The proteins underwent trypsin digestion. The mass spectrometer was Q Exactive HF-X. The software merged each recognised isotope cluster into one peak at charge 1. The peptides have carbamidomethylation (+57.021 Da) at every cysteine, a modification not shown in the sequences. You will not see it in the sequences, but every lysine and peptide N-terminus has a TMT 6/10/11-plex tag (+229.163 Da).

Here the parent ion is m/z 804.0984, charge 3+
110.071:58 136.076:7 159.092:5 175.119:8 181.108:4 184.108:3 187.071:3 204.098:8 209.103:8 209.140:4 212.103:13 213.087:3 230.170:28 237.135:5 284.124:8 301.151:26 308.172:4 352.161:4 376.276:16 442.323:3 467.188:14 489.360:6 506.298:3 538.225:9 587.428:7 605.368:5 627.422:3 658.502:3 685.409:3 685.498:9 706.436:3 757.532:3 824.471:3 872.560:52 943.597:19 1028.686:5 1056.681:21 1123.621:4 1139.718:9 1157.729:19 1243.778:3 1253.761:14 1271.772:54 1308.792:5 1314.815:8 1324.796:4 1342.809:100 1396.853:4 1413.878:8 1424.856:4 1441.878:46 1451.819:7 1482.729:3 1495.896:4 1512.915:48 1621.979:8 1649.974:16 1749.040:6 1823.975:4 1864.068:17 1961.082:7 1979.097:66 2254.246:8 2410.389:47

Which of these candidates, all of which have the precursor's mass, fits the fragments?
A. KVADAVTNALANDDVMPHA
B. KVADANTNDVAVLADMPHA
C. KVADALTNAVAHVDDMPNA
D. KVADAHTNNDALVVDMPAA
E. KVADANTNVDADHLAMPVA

C; KVADALTNAVAHVDDMPNA.

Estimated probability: 99%
Matched peaks: 110.071 -> imm H, 181.108 -> int(AH-CO), 184.108 -> int(PN-CO), 187.071 -> y2-NH3, 204.098 -> y2, 209.103 -> int(AH), 209.140 -> int(HV-CO), 212.103 -> int(PN), 230.170 -> whole tag, 237.135 -> int(HV), 284.124 -> y3-NH3, 301.151 -> y3, 308.172 -> int(VAH), 352.161 -> int(HVD), 467.188 -> int(HVDD), 587.428 -> b1, 658.502 -> a2, 757.532 -> b3, 872.560 -> b4, 943.597 -> b5, 1028.686 -> a6, 1056.681 -> b6, 1139.718 -> b7-H2O, 1157.729 -> b7, 1243.778 -> a8, 1253.761 -> b8-H2O, 1271.772 -> b8, 1314.815 -> a9, 1324.796 -> b9-H2O, 1342.809 -> b9, 1413.878 -> a10, 1424.856 -> b10-NH3, 1441.878 -> b10, 1495.896 -> b11-NH3, 1512.915 -> b11, 1621.979 -> a12, 1649.974 -> b12, 1749.040 -> b13, 1864.068 -> b14, 1961.082 -> b15-H2O, 1979.097 -> b15